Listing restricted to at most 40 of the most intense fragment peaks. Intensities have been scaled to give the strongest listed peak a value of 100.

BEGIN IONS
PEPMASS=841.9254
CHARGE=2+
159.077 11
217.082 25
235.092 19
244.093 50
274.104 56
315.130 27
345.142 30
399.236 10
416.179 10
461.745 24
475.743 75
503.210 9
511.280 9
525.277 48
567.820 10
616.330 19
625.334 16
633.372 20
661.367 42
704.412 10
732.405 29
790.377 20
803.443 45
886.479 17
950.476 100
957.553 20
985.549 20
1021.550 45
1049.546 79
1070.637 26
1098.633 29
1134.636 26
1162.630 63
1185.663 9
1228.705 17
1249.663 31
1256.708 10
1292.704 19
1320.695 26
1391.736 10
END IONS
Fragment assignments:
159.077	internal SA
217.082	y2-H2O
235.092	y2
244.093	internal AGD
274.104	y3-H2O
315.130	internal AAGD
345.142	y4-H2O
399.236	b3
416.179	y5-H2O
475.743	b8(2+)
503.210	y6-H2O
525.277	b9(2+)
616.330	b11-H2O(2+)
625.334	b11(2+)
633.372	a5
661.367	b5
704.412	a6
732.405	b6
803.443	b7
886.479	b8-CH4SO
950.476	b8
985.549	b9-CH4SO
1021.550	a9
1049.546	b9
1098.633	b10-CH4SO
1134.636	a10
1162.630	b10
1185.663	b11-CH4SO
1249.663	b11
1256.708	b12-CH4SO
1292.704	a12
1320.695	b12
1391.736	b13
Proposed sequence: IERYVAAM(+15.99)VLSAAGDT (confident)
Mods: oxidation on M8
Molecular formula: C72H119N19O25S
Calculated mass: 1681.8345 Da
Bond coverage: 11 of 15
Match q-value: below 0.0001
Species: Mus musculus
Residues the ladder does not order: I1-R3, Y4-V5, D15-T16

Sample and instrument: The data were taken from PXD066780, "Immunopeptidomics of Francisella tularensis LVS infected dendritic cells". MHC-II (I-Ab) complexes were immunoprecipitated with Y-3P antibody, acid-eluted and cleaned by SCX and C18 solid-phase extraction. Bacterial pellets were lysed in SDC and digested with Lys-C/trypsin. Nano-LC C18 reversed phase with positive-mode HCD DDA on a Q Exactive. Protease digestion: not performed. Analysis was carried out on Q Exactive.